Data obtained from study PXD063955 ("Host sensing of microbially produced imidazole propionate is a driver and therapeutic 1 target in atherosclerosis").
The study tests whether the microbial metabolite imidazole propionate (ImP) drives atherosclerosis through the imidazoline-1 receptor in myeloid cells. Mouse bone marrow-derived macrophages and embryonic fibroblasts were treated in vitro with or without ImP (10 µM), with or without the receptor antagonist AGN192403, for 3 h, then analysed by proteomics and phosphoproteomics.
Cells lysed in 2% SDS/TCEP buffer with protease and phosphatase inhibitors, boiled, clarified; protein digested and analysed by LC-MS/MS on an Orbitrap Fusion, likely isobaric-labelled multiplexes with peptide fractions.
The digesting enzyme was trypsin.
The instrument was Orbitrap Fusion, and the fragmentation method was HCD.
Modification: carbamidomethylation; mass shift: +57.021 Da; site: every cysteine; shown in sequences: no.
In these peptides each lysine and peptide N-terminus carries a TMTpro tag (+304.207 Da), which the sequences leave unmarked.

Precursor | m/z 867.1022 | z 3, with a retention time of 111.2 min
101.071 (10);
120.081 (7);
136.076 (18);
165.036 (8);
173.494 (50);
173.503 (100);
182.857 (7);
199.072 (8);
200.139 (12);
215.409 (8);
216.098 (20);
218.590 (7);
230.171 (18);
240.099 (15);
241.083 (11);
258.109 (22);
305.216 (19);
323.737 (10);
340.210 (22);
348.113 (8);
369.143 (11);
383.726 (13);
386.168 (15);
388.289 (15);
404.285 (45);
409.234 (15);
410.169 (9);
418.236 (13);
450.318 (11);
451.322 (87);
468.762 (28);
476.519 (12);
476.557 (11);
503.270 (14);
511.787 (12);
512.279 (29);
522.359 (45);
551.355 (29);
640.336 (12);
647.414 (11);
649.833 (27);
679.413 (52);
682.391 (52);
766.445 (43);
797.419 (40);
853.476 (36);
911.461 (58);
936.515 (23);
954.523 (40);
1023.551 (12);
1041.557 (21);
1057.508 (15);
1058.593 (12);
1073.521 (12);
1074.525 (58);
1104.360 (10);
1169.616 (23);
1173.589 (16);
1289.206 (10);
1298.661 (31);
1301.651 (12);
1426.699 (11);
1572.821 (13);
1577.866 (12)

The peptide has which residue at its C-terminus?
K = lysine.

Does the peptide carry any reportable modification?
Negative.

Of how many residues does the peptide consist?
Its length is 17 residues.

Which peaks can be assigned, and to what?
101.071 = Imm-Q; 120.081 = Imm-F; 136.076 = Imm-Y; 216.098 = internal QS; 240.099 = internal QE-H2O; 258.109 = internal QE; 305.216 = whole tag; 386.168 = internal QEQ; 404.285 = b1; 451.322 = y1; 522.359 = y2; 551.355 = b2; 679.413 = b3; 682.391 = y3; 766.445 = b4; 797.419 = y4; 853.476 = b5; 911.461 = y5; 936.515 = b6-H2O; 954.523 = b6; 1023.551 = b7-H2O; 1041.557 = b7; 1057.508 = y6-NH3; 1074.525 = y6; 1169.616 = b8; 1173.589 = y7; 1298.661 = b9; 1301.651 = y8

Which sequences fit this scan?
VFQSSTSQEQVYNDCAK (confidence 99%)